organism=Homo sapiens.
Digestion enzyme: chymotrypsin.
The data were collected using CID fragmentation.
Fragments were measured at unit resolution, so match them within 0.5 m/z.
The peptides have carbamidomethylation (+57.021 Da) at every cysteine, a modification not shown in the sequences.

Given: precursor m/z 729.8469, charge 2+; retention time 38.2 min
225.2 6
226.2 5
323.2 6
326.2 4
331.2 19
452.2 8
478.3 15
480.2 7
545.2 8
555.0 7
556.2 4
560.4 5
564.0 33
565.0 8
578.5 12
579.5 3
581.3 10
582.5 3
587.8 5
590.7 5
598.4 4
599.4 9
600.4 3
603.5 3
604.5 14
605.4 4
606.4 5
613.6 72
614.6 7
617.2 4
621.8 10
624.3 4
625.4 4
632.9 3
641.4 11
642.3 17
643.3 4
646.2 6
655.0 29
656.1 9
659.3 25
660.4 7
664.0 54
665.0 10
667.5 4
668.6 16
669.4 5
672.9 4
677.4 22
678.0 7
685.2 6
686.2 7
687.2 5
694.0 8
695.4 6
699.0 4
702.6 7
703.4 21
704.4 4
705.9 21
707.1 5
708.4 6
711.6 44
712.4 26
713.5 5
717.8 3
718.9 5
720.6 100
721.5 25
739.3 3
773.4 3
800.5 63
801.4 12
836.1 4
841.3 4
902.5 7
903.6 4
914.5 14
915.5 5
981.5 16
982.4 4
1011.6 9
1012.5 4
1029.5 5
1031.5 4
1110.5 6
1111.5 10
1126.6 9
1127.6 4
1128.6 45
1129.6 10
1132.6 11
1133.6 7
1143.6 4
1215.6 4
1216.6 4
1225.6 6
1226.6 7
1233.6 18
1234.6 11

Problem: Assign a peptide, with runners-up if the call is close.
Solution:
#1 TDVNDNPPKFPQS | 0.99

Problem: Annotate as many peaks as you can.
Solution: y3 at 331.2 | y4 at 478.3 | y5 at 606.4 | y6 at 703.4 | y7 at 800.5 | y8 at 914.5 | y9 at 1029.5 | y10 at 1143.6 | y11^2+ at 621.8 | b5 at 545.2 | b6 at 659.3 | b9 at 981.5 | b10 at 1128.6 | b11^2+ at 613.6 | b12^2+ at 677.4 | y9-H2O at 1011.6 | y10-NH3 at 1126.6 | b6-H2O at 641.4 | b6-NH3 at 642.3 | b7-NH3 at 739.3 | b10-H2O at 1110.5 | b10-NH3 at 1111.5 | parent-H2O^2+ at 720.6 | b6-NH3 M+1 at 643.3 | b6 M+1 at 660.4 | y6 M+1 at 704.4 | y7 M+1 at 801.4 | y8 M+1 at 915.5 | b9 M+1 at 982.4 | y10-NH3 M+1 at 1127.6 | b10 M+1 at 1129.6

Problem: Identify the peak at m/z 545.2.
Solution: The signal at m/z 545.2 is annotated b5: the first 5 residues (TDVND), charge 1+.